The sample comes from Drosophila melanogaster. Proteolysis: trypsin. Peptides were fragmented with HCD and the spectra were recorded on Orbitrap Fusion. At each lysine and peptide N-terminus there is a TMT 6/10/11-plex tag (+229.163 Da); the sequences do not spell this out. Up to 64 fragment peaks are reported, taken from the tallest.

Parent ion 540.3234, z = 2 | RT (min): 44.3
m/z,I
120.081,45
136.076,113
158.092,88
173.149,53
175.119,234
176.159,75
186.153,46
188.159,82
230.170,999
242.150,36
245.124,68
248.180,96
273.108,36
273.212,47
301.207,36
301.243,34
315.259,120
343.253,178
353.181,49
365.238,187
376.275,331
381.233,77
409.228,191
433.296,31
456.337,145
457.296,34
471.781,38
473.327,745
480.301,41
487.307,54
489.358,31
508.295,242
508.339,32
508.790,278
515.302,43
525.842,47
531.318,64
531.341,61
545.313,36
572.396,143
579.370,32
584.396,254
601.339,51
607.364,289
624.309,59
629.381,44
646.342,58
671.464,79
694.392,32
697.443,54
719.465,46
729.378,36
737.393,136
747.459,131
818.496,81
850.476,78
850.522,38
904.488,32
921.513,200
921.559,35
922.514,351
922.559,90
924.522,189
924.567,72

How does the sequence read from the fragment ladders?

Precursor at m/z 540.3234 and 2+, hence neutral mass 1078.632 Da.

Take water plus a proton (19.018) as the start and read the y series from the C-terminus:
y1 175.119: +156.101 = R
y? 624.309: +449.190 = a gap (residues unknown)
y? 737.393: +113.084 = L/I
Interval from the last y ion to the full peptide (MH+): 342.25 = L/I with the terminal +229.16

b series, reading in from the N-terminus, initial value a proton (1.007):
b1 343.253: +342.246 = L/I with the terminal +229.16
b2 456.337: +113.084 = L/I
b3 584.396: +128.059 = Q
b4 747.459: +163.063 = Y
b5 818.496: +71.037 = A
From the final b ion to the whole peptide (MH+ minus water): 243.13 = tentatively R + S, order unknown

Given the precursor mass, the b ion at 818.496 and the y ion at 175.119 break bonds that are 87.03 apart: S

Peptide matched to the spectrum: LIQYASR, computed mass 1078.634 Da. Caveat: nothing in these steps tells L from I.

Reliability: 0.99
Peak annotations: 136.08 (immonium Y); 158.09 (y1-NH3); 175.12 (y1); 230.17 (intact tag); 245.12 (y2-NH3); 315.26 (a1); 343.25 (b1); 456.34 (b2); 531.32 (prec-H2O++); 584.40 (b3); 624.31 (y5); 719.47 (a4); 737.39 (y6); 747.46 (b4); 818.50 (b5)